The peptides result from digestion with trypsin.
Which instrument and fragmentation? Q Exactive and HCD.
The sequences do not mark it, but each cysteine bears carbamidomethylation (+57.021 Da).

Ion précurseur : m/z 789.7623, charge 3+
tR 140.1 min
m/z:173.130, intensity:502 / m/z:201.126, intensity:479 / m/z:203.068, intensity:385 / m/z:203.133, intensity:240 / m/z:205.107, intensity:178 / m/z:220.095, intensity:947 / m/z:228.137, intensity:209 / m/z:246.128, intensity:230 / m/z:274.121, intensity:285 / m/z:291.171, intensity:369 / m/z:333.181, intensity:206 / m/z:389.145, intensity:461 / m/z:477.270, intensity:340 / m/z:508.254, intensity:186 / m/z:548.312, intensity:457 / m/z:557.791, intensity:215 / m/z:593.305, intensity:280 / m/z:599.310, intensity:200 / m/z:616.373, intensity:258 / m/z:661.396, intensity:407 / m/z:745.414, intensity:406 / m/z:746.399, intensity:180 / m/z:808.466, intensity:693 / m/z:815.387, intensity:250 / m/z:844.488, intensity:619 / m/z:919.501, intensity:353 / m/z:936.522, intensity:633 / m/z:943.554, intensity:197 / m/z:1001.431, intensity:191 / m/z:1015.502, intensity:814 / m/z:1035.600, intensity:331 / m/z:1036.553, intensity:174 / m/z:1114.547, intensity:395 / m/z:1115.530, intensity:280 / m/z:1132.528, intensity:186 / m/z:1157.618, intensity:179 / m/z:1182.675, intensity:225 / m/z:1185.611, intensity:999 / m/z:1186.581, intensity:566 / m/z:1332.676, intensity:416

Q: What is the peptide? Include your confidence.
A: {"TVTDRPVMDVAFVQFLASVSGK": "99%"}

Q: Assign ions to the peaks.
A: 291.171 y3, 477.270 y5, 548.312 y6, 661.396 y7, 808.466 y8, 936.522 y9, 1035.600 y10, 1182.675 y11, 201.126 b2, 1015.502 b9, 508.254 b9++, 557.791 b10++, 1185.611 b11, 593.305 b11++, 1332.676 b12, 919.501 y9-NH3, 173.130 a2, 1157.618 a11, 228.137 int(VQ)

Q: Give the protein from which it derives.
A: BOS complex subunit NOMO2 (NOMO2, Q5JPE7), residues 487 to 508 (not unique: other genes encoding it, 1).

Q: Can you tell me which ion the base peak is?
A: At m/z 1185.611: b11, corresponding to the first 11 residues (TVTDRPVMDVA), charge 1+.

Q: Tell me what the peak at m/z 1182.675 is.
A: m/z 1182.675 is labelled y11, which refers to the last 11 residues (FVQFLASVSGK), charge 1+.